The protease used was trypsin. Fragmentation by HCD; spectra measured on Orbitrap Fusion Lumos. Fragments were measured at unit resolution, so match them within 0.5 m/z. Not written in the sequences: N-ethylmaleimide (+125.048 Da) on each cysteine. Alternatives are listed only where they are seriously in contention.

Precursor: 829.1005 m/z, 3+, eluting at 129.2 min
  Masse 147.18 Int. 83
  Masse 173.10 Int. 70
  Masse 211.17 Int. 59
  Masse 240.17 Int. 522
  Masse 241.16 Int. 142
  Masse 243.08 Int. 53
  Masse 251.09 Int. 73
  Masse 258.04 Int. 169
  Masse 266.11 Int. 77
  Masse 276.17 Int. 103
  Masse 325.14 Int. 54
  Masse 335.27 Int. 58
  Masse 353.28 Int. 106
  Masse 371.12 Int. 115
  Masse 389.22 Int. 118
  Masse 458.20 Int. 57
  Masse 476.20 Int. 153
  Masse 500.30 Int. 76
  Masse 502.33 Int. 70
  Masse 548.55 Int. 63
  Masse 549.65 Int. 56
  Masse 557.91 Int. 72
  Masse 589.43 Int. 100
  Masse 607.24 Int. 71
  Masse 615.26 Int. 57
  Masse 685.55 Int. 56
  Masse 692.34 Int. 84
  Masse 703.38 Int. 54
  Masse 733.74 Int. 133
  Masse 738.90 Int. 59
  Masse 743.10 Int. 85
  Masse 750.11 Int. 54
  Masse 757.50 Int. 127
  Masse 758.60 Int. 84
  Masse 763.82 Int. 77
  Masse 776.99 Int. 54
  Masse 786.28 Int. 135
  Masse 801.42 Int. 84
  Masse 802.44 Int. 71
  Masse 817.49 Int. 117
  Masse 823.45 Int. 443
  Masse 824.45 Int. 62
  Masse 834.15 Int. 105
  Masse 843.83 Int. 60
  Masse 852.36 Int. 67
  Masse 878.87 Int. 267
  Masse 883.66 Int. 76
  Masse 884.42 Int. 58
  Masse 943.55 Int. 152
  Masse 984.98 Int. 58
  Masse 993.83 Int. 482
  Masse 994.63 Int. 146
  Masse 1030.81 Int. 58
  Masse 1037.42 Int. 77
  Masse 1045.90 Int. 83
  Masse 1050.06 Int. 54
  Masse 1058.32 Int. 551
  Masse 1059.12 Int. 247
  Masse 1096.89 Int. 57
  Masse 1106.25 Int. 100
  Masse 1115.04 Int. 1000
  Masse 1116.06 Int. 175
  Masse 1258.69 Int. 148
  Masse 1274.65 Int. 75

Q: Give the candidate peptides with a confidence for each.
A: EKIETELRDICNDVLSLLEK (near certain)

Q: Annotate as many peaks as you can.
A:
- 1115.04: y18^2
- 1058.32: y17^2
- 240.17: b2-H2O
- 993.83: y16^2
- 823.45: prec-H2O^3
- 878.87: y14^2
- 258.04: b2
- 1258.69: y10
- 786.28: y19^3
- 389.22: y3
- 371.12: b3
- 353.28: b3-H2O
- 834.15: b13-H2O^2
- 276.17: y2
- 589.43: y5
- 801.42: y7
- 147.18: y1
- 500.30: b4
- 557.91: b9^2
- 502.33: y4

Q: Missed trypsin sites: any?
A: 2 (after K2 and R8).